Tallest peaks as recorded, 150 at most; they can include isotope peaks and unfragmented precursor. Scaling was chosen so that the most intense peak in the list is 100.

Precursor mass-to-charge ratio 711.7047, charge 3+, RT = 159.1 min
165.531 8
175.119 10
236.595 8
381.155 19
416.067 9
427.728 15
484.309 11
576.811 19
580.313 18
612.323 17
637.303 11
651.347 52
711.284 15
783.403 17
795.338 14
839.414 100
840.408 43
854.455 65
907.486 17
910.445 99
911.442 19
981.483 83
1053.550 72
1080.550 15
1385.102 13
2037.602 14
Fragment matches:
- y1, 175.12
- y4, 580.31
- y5, 651.35
- y7, 839.41
- y8, 910.45
- y9, 981.48
- y10, 1080.55
- b7, 783.40
- b8, 854.46
- b10, 1053.55
- b9-H2O, 907.49
- y8 13C, 911.44
ID: LPNLVDMAAQVAAGMAYIER (prob. 90%)
Calculated monoisotopic mass: 2132.0758 Da
Mass error: +7.7 ppm
Matched intensity: 72%
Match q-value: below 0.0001
From protein: Tyrosine-protein kinase Fyn (Fyn, P39688)
Taxon: Mus musculus
Order not fixed by the main ion series: L1-M7, A9-Q10, G14-M15, Y17-E19

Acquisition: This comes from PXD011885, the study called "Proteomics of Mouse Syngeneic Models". Sample species: Mus musculus. Digestion of the proteins employed trypsin. Precursors were fragmented using HCD; instrument: Q Exactive.